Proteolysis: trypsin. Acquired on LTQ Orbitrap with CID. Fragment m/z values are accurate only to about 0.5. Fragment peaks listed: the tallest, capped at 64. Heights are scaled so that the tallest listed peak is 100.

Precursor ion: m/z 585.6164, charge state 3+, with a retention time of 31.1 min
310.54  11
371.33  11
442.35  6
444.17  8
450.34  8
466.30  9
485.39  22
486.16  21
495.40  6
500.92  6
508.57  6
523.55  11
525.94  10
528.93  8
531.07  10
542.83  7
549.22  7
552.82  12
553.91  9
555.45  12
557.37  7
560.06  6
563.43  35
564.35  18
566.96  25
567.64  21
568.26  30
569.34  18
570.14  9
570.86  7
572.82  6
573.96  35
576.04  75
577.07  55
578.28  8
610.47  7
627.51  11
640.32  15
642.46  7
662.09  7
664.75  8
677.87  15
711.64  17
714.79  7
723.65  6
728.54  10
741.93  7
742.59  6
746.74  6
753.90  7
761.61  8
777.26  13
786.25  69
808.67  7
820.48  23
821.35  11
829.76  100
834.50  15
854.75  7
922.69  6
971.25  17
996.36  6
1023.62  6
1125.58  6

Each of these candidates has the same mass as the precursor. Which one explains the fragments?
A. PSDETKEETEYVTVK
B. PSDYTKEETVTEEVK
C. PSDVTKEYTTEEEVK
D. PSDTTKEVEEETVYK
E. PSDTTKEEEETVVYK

E
Series b and y, matched ions: 5 for A, 7 for B, 4 for C, 10 for D and 12 for E.

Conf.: near certain, 99%
Matched peaks: 829.76 -> y14^2+, 786.25 -> y13^2+, 563.43 -> y9^2+, 573.96 -> b10^2+, 820.48 -> y14-H2O^2+, 677.87 -> y11^2+, 371.33 -> b7-H2O^2+, 627.51 -> y10^2+, 728.54 -> y12^2+, 664.75 -> b12-H2O^2+, 1125.58 -> y9, 996.36 -> y8